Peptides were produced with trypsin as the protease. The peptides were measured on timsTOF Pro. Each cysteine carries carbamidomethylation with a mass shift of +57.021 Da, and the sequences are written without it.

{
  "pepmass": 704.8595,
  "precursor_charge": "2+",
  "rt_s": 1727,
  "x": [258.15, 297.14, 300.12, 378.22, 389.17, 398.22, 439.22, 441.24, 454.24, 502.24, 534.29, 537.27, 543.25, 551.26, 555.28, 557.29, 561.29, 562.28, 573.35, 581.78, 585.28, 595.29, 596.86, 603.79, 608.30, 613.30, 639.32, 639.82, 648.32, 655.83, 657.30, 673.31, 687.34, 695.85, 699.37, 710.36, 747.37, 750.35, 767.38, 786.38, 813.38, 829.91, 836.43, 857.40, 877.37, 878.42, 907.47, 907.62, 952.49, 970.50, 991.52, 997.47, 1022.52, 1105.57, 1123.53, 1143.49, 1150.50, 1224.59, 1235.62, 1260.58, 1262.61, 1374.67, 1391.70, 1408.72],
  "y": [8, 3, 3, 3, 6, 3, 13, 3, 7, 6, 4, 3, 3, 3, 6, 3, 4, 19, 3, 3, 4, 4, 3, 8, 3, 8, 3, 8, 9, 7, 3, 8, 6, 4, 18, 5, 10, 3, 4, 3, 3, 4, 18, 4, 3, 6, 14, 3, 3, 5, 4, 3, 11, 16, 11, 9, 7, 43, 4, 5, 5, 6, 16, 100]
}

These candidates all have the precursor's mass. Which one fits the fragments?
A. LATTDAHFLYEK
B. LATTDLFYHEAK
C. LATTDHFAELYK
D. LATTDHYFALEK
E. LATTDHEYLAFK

LATTDAHFLYEK, candidate A.

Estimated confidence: 99%
Identified fragments: 439.22 is y3; 699.37 is y5; 836.43 is y6; 907.47 is y7; 454.24 is y7^2; 1123.53 is y9; 562.28 is y9^2; 1224.59 is y10; 648.32 is y11^2; 970.50 is b9; 1262.61 is b11; 258.15 is y2-H2O; 534.29 is y4-H2O; 603.79 is y10-H2O^2; 555.28 is b6-H2O; 952.49 is b9-H2O; 695.85 is p-H2O^2; 1408.72 is p; 398.22 is internal HFL; 561.29 is internal HFLY